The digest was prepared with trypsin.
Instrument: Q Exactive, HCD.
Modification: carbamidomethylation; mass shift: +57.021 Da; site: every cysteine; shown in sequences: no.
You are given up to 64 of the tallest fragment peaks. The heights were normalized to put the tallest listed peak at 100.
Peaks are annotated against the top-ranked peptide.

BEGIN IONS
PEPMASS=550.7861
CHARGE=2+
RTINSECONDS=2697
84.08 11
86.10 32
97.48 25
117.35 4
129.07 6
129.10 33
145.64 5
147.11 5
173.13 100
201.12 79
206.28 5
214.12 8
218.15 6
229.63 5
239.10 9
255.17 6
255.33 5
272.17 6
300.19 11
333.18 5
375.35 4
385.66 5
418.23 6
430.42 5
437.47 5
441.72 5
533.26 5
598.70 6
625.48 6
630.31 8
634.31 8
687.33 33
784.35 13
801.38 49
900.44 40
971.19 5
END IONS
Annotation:
- 218.15: y2
- 418.23: y4
- 533.26: y5
- 630.31: y6
- 687.33: y7
- 801.38: y8
- 900.44: y9
- 201.12: b2
- 300.19: b3
- 784.35: y8-NH3
- 441.72: y9-H2O^2
- 173.13: a2
- 214.12: VN internal
- 84.08: immonium K-NH3
- 86.10: immonium L/I
Peptide call: SLVNGPDAEKA 99%
Modifications: none; Monoisotopic mass: 1099.5510 Da; Explained intensity: 71%; Bond coverage: 7 of 10; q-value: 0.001; Measured neutral mass: 1099.558 Da